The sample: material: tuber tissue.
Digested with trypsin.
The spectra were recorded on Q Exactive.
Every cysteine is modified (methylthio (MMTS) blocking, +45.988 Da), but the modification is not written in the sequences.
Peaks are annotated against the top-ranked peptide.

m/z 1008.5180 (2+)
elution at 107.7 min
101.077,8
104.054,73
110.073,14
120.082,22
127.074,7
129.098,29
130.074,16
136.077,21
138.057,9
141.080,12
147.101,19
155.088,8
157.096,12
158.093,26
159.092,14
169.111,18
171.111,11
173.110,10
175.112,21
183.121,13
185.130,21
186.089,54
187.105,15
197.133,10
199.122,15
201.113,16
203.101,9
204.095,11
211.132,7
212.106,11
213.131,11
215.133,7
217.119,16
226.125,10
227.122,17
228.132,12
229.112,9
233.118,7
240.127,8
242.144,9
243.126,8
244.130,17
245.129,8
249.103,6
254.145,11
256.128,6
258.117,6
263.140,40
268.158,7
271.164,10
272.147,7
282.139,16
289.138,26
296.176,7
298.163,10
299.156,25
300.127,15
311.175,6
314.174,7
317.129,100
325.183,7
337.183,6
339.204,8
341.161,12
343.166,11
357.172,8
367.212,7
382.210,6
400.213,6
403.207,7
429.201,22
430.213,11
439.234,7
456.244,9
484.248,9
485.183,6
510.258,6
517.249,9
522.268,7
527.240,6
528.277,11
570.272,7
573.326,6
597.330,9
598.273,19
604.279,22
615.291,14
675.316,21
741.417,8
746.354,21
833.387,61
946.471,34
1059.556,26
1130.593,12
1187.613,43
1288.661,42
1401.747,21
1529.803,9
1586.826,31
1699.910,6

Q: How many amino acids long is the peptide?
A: 21 amino acid residues.

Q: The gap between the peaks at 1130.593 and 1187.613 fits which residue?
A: Observed difference: 57.020. Matching residue: glycine (G). Residue mass: 57.021.

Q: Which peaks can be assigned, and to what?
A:
403.21 → y3 +NNR
517.25 → y4 +N
604.28 → y5 +S
675.32 → y6 +A
746.35 → y7 +A
833.39 → y8 +S
946.47 → y9 +I
1059.56 → y10 +L
1130.59 → y11 +A
1187.61 → y12 +G
1288.66 → y13 +T
1401.75 → y14 +L
1529.80 → y16 +GA
1586.83 → y17 +G
1699.91 → y18 +I
186.09 → b2 +NA
317.13 → b3 +M
430.21 → b4 +I
615.29 → b7 +GGA
158.09 → a2
185.13 → internal-AL
228.13 → internal-IGG
104.05 → imm M

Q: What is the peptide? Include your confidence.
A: NAMIGGALTGALISAASNNNR
Probability correct: 0.99

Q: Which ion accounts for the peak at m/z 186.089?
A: Peak m/z 186.089 -> b2: the first 2 residues (NA), charge 1+.

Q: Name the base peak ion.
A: The signal at m/z 317.129 is annotated b3: the first 3 residues (NAM), charge 1+.

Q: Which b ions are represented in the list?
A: b2, b3, b4 and b7.